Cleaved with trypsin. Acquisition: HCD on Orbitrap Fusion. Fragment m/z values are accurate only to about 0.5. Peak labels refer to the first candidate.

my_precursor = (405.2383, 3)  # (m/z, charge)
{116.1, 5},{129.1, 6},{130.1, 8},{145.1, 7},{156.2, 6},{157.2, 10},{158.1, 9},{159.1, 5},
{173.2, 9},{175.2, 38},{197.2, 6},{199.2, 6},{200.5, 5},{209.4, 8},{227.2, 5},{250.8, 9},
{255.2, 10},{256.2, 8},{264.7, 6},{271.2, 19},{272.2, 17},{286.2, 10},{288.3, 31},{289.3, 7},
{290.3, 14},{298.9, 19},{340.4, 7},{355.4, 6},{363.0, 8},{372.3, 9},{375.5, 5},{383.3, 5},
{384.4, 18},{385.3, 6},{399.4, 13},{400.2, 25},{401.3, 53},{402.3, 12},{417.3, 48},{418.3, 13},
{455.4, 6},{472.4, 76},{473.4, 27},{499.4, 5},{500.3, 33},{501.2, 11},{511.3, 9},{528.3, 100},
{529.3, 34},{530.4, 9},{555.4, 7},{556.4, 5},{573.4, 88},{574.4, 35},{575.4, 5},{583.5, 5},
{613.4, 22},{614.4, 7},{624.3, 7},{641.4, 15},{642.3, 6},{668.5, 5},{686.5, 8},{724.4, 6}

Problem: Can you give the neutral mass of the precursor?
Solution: The value is 1212.693 Da, the product of (m/z − 1.00728) and 3.

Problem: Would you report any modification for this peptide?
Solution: No.

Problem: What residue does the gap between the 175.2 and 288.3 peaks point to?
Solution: The gap comes to 113.1. The residue that fits is leucine or isoleucine (L/I), residue mass 113.1.

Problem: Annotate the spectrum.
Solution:
175.2	y1 +R
288.3	y2 +I
401.3	y3 +L
472.4	y4 +A
573.4	y5 +T
686.5	y6 +L
400.2	b3 +DRQ
528.3	b4 +Q
264.7	b4^2
641.4	b5 +L
157.2	y1-H2O
271.2	y2-NH3
555.4	y5-H2O
668.5	y6-H2O
255.2	b2-NH3
724.4	b6-H2O
500.3	a4
511.3	b4-NH3 or b9-H2O^2
402.3	y3+i
473.4	y4+i
529.3	b4+i
574.4	y5+i
642.3	b5+i

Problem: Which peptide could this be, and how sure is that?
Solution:
1) DRQQLTALIR, probability 0.99